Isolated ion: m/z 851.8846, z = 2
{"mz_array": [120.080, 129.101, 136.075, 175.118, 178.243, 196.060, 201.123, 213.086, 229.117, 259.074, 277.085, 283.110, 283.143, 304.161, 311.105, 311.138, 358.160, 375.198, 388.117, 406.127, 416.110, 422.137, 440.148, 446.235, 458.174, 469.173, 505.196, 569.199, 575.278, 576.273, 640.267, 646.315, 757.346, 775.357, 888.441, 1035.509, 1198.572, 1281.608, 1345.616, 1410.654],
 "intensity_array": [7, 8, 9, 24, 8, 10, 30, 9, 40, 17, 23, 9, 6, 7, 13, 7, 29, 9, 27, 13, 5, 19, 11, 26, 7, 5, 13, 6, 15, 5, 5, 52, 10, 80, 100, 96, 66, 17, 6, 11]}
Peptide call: VEEM[+15.9949]YFIEAEAAER 99%
Mods: oxidation on M4
Chemical formula: C74H111N17O27S
Error: -0.6 ppm
Intensity explained: 93%
Backbone bonds with an ion: 12 of 13
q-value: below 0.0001
Order taken from the database: V1-E2
Annotation: 175.118 (y(1) +R), 304.161 (y(2) +E), 375.198 (y(3) +A), 446.235 (y(4) +A), 575.278 (y(5) +E), 646.315 (y(6) +A), 775.357 (y(7) +E), 888.441 (y(8) +I), 1035.509 (y(9) +F), 1198.572 (y(10) +Y), 1345.616 (y(11) +M[+15.9949]), 229.117 (b(2) +VE), 358.160 (b(3) +E), 505.196 (b(4) +M[+15.9949]), 757.346 (y(7)-H2O), 1281.608 (y(11)-CH4SO), 1410.654 (y(12)-CH4SO), 201.123 (a(2)), 259.074 (EM[+15.9949]-H2O internal), 277.085 (EM[+15.9949] internal), 283.110 (M[+15.9949]Y-CO internal), 283.143 (YF-CO internal), 311.105 (M[+15.9949]Y internal), 311.138 (YF internal), 388.117 (EEM[+15.9949]-H2O internal), 406.127 (EEM[+15.9949] internal), 422.137 (EM[+15.9949]Y-H2O internal), 440.148 (EM[+15.9949]Y internal), 458.174 (M[+15.9949]YF internal), 120.080 (immonium F), 136.075 (immonium Y)

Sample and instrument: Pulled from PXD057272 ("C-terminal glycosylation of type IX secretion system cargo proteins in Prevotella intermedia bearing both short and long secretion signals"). Sample: Prevotella intermedia ATCC 25611 = DSM 20706. The peptides result from digestion with trypsin. Acquisition was done on Orbitrap Fusion Lumos.